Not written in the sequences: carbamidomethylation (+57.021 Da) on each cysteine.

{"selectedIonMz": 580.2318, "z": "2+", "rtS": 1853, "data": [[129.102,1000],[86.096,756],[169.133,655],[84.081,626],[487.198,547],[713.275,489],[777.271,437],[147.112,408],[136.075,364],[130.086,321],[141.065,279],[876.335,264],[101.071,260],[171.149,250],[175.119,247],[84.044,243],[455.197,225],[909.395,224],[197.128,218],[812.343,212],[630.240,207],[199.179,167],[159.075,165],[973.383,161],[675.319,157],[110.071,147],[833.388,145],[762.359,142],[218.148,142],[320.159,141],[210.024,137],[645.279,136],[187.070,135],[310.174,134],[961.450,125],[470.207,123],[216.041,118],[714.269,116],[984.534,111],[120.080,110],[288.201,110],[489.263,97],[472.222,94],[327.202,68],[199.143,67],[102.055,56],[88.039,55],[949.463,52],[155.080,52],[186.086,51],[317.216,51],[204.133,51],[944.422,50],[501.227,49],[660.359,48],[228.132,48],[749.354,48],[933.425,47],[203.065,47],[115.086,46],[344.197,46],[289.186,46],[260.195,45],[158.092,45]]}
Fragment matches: 147.112 [y1 +K]; 310.174 [y2 +Y]; 470.207 [y3 +C]; 630.240 [y4 +C]; 777.271 [y5 +M[Oxidation]]; 876.335 [y6 +V]; 973.383 [y7 +P]; 487.198 [y7^2+]; 187.070 [b2 +AD]; 129.102 [y1-H2O]; 130.086 [y1-NH3]; 713.275 [y5-CH4SO]; 812.343 [y6-CH4SO]; 909.395 [y7-CH4SO]; 455.197 [y7-CH4SO^2+]; 159.075 [a2]; 84.081 [immonium K-NH3]; 88.039 [immonium D]; 136.075 [immonium Y]
Possible identities:
- ADPVM[Oxidation]CCYK, 0.99
Monoisotopic mass: 1158.4508 Da
Matched intensity: 50%
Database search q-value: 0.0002
From protein: Phosphatidylinositol transfer protein N-terminal domain-containing protein (MEDL_17288, A0A8S3R4W8)
Protein positions: 199-207
Taxon: Mytilus edulis
Neutral mass: 1158.449 Da
Residues the ladder does not order: A1-D2

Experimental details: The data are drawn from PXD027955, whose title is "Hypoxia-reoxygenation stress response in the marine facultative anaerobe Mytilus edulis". Material from Mytilus edulis was analysed. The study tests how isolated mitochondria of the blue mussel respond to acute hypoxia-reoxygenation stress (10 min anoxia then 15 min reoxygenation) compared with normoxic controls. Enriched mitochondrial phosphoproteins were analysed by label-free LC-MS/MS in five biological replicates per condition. Conditions of this sample: material: digestive gland mitochondria; extract: phosphoprotein enrichment; treatment: hypoxia-reoxygenation (10 min anoxia, 15 min reoxygenation). Protease for the digest: trypsin. The measurements were made on Q Exactive.